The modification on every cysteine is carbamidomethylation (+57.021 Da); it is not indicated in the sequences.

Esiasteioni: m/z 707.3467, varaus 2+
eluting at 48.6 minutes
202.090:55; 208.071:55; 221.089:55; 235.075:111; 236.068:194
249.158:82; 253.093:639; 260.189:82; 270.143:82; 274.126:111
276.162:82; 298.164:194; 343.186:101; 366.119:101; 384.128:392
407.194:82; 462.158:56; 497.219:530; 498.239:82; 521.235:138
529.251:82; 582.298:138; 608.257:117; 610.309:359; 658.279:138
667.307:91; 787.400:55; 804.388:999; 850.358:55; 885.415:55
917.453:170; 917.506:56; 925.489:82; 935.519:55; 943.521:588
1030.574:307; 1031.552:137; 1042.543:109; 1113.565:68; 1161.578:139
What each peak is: {"407.194": "y3 +MEK", "521.235": "y4 +N", "608.257": "y5 +S", "804.388": "y7 +PV", "917.453": "y8 +I", "1030.574": "y9 +L", "1161.578": "y10 +M", "253.093": "b2 +DH", "384.128": "b3 +M", "497.219": "b4 +L", "610.309": "b5 +I", "366.119": "b3-H2O", "658.279": "int. PVSNME"}
Possible sequences:
1. DHMLIPVSNMEK [high, 99%]
Modified residues: none; Theoretical neutral mass: 1412.6792 Da; Backbone bonds with an ion: 7 of 11; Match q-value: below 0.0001; Neutral mass: 1412.679 Da; Order not shown by the fragments: D1-H2, P6-V7, M10-K12

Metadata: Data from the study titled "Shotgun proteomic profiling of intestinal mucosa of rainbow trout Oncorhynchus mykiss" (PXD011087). Sample origin: Oncorhynchus mykiss. Rainbow trout were bath-exposed to Yersinia ruckeri biotype 1 (CSF007-82) or biotype 2 (A7959-11), or mock-exposed to sterile broth, and the posterior intestinal mucosa was sampled to profile proteome changes. Pools of three fish form three biological replicates per group; these runs are the information-dependent acquisition runs at 3 days post exposure. The sample: material: posterior intestinal mucosa; treatment: Yersinia ruckeri biotype 2 (A7959-11) bath exposure; time: 3 days post exposure; extract: FASP tryptic digest. The protease used was trypsin. Instrument for these spectra: TripleTOF 5600.